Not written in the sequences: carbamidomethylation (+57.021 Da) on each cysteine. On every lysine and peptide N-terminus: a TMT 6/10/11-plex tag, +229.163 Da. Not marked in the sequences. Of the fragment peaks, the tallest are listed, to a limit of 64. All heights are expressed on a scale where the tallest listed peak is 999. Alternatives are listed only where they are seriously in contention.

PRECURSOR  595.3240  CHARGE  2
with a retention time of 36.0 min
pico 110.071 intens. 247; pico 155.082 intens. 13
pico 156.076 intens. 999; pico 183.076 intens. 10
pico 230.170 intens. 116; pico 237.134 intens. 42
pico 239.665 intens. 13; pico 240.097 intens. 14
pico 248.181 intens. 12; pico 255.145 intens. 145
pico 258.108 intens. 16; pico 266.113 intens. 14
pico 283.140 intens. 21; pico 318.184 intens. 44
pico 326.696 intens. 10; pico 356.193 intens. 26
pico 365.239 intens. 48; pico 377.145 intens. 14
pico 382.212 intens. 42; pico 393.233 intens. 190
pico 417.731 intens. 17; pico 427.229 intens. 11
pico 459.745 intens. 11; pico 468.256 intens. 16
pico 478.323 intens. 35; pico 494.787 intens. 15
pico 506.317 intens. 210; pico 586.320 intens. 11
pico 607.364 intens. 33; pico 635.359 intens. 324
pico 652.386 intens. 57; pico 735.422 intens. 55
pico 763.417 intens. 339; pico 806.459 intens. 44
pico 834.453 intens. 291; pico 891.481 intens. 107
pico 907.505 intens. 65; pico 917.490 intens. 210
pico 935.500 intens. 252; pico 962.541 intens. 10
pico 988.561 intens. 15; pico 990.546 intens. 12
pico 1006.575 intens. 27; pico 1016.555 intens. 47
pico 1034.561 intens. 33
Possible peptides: {"YIEQATVH": "99%"}
Modified residues: only the fixed ones | Calculated mass: 1188.6342 Da | Precursor error: -0.6 ppm | Share of listed intensity explained: 89% | Termini: one end was not made by the enzyme | Order taken from the database: none
Peak identities:
156.076	y1+
255.145	y2+
356.193	y3+
427.229	y4+
393.233	b1+
506.317	b2+
635.359	b3+
763.417	b4+
834.453	b5+
935.500	b6+
1034.561	b7+
237.134	y2-H2O+
917.490	b6-H2O+
1016.555	b7-H2O+
365.239	a1+
478.323	a2+
607.364	a3+
735.422	a4+
806.459	a5+
907.505	a6+
1006.575	a7+
586.320	prec-H2O++
240.097	internal EQ-H2O
258.108	internal EQ
110.071	immonium H
230.170	intact tag

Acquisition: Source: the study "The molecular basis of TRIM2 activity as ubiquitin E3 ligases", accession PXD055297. Species listed for the study: Homo sapiens and Mus musculus. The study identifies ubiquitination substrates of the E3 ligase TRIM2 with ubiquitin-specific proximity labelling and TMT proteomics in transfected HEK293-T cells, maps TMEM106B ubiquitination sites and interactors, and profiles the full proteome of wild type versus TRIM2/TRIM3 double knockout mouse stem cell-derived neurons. Experimental condition: method: TMT isobaric labelling, high pH reversed-phase fractionation, nanoLC-MS/MS DDA; fraction: fraction 7. Digestion of the proteins employed trypsin. Fragmentation: HCD.